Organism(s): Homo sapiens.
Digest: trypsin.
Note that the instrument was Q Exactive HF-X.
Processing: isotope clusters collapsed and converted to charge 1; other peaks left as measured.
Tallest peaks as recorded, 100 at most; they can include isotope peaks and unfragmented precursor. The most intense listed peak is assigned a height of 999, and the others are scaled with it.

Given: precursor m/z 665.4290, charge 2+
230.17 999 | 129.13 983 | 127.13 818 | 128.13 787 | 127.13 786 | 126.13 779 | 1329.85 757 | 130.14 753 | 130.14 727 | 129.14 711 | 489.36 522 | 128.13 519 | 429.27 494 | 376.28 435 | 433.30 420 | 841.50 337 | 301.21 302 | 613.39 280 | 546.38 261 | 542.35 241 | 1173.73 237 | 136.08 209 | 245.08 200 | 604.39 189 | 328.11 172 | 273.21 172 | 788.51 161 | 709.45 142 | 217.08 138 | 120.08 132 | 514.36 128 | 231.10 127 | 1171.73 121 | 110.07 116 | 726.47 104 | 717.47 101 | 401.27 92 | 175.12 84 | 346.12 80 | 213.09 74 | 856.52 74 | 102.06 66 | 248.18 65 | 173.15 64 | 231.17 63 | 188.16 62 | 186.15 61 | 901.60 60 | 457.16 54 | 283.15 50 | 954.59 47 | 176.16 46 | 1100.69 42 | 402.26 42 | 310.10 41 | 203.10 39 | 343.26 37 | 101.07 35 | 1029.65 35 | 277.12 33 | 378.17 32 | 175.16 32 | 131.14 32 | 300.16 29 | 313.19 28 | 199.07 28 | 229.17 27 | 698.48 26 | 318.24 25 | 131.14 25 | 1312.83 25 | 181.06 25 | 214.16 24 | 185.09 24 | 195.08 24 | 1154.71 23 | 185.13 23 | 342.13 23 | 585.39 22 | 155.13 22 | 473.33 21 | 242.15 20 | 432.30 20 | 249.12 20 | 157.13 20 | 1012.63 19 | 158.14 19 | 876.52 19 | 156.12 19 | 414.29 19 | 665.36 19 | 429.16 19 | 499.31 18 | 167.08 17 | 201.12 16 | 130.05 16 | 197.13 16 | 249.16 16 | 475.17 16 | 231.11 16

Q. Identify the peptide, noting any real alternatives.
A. (+229.16)-AQIAIDIK(+229.16) - 99%

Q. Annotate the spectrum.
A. [(101.07, "imm(Q)"), (126.13, "reporter"), (127.13, "reporter"), (127.13, "reporter"), (128.13, "reporter"), (128.13, "reporter"), (129.13, "reporter"), (129.14, "reporter"), (130.14, "reporter"), (130.14, "reporter"), (131.14, "reporter"), (131.14, "reporter"), (230.17, "intact tag"), (231.17, "intact tag isotope"), (273.21, "a1"), (300.16, "internal AID"), (301.21, "b1"), (313.19, "internal QIA"), (376.28, "y1"), (401.27, "a2"), (429.27, "b2"), (489.36, "y2"), (514.36, "a3"), (542.35, "b3"), (585.39, "a4"), (604.39, "y3"), (613.39, "b4"), (698.48, "a5"), (709.45, "b5-NH3"), (717.47, "y4"), (726.47, "b5"), (788.51, "y5"), (841.50, "b6"), (901.60, "y6"), (954.59, "b7"), (1012.63, "y7-NH3"), (1029.65, "y7"), (1329.85, "prec")]

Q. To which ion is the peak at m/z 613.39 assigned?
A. The peak at m/z 613.39 comes from b4, that is, the first 4 residues (AQIA), charge 1+.

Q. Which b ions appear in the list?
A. b1, b2, b3, b4, b5, b6 and b7.